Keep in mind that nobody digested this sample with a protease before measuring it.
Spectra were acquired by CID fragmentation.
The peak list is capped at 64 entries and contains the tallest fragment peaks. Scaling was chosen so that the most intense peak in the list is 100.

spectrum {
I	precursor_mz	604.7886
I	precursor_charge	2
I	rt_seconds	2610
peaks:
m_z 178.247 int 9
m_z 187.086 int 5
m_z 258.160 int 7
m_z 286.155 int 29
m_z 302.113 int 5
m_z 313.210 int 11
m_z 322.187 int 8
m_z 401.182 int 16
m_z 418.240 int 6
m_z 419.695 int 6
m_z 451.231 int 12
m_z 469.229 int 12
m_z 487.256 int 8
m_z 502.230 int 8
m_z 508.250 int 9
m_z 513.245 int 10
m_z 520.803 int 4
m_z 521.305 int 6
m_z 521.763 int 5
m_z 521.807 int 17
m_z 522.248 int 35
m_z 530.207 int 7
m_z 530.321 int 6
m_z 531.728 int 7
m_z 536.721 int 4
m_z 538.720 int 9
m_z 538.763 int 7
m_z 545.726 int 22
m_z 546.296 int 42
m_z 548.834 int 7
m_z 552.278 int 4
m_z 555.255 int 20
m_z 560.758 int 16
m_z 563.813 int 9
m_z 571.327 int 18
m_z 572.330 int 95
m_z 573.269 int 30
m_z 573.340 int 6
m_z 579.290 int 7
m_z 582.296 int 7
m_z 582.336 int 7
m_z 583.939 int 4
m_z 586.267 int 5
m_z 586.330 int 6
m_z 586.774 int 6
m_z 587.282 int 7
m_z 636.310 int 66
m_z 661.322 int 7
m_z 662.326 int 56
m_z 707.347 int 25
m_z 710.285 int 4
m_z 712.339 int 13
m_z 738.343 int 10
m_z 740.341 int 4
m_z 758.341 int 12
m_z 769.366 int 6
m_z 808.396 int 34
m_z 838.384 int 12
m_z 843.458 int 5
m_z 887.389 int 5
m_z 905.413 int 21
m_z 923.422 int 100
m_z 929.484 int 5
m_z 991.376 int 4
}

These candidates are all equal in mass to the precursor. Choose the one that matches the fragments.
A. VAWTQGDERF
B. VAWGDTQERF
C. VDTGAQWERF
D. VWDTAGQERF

Candidate D.

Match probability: 99%
Peaks accounted for:
923.422 y8
636.310 y5
522.248 b9++
808.396 y7
573.269 b5
286.155 b2
707.347 y6
905.413 y8-H2O
555.255 y9++
401.182 b3
451.231 y3
758.341 b7
513.245 b9-H2O++
322.187 y2
502.230 b4
579.290 y4
258.160 a2
887.389 b8
302.113 int(WD)
740.341 b7-H2O